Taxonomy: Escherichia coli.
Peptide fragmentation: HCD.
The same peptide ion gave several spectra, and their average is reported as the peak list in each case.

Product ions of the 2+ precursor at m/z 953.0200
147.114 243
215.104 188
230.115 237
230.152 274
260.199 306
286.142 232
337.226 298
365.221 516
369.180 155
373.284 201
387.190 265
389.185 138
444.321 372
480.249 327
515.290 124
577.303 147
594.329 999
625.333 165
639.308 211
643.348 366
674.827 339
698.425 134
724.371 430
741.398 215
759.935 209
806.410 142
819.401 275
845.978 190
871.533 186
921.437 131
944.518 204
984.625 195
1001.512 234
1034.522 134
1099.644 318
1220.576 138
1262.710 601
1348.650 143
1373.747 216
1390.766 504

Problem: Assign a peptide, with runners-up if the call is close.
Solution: VDATKQYDINEAIALLK
P(correct): 99%
Lower-ranked matches: none

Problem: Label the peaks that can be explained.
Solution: 1262.710 -> y11+, 1390.766 -> y12+, 444.321 -> y4+, 643.348 -> b6+, 674.827 -> b12++, 1099.644 -> y10+, 260.199 -> y2+, 230.152 -> int(TK), 387.190 -> b4+, 147.114 -> y1+, 286.142 -> b3+, 1373.747 -> y12-NH3+, 639.308 -> b11++, 759.935 -> y13++, 944.518 -> precursor-NH3++, 373.284 -> y3+, 984.625 -> y9+, 845.978 -> y15++, 215.104 -> b2+, 871.533 -> y8+, 625.333 -> b6-H2O+, 369.180 -> b4-H2O+, 1348.650 -> b12+, 806.410 -> b7+, 1034.522 -> b9+, 921.437 -> b8+, 515.290 -> b5+